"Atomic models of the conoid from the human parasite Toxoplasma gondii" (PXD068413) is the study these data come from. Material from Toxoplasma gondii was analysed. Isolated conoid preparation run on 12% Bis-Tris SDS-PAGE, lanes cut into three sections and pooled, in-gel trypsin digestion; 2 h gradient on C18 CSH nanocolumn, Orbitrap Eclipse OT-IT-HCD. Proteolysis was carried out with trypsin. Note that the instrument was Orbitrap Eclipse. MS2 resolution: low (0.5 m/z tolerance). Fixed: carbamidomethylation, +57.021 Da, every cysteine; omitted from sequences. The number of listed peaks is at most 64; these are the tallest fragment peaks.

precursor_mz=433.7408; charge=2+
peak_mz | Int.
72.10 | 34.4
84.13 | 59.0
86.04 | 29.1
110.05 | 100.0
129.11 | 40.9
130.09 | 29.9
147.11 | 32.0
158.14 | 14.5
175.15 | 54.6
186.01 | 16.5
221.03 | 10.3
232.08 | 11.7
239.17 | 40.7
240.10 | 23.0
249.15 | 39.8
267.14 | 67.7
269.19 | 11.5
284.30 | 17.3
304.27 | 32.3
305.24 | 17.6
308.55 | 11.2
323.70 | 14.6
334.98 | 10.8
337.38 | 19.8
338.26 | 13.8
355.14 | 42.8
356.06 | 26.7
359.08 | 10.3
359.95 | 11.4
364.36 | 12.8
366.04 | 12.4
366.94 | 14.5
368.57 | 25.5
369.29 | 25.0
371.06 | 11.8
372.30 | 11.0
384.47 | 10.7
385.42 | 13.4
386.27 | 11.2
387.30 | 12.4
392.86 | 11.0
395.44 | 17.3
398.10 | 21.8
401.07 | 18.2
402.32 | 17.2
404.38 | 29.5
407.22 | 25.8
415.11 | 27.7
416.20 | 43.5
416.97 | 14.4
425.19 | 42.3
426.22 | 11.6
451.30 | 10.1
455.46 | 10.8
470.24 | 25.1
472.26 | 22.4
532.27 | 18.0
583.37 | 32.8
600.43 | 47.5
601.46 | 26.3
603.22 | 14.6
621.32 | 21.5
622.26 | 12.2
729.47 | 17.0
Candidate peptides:
1. HEPVSAVK [confident]
Modifications: none; Calculated mass: 865.4658 Da; Error: +1.5 ppm; Intensity explained: 29%; Bonds covered: 6 of 7; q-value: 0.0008; Precursor neutral mass: 865.467 Da; Order taken from the database: S5-A6
Explained peaks:
147.11 → y(1)
404.38 → y(4)
600.43 → y(6)
729.47 → y(7)
267.14 → b(2)
364.36 → b(3)
621.32 → b(6)
129.11 → y(1)-H2O
249.15 → b(2)-H2O
532.27 → b(5)-H2O
239.17 → a(2)
425.19 → prec-H2O++
72.10 → Imm-V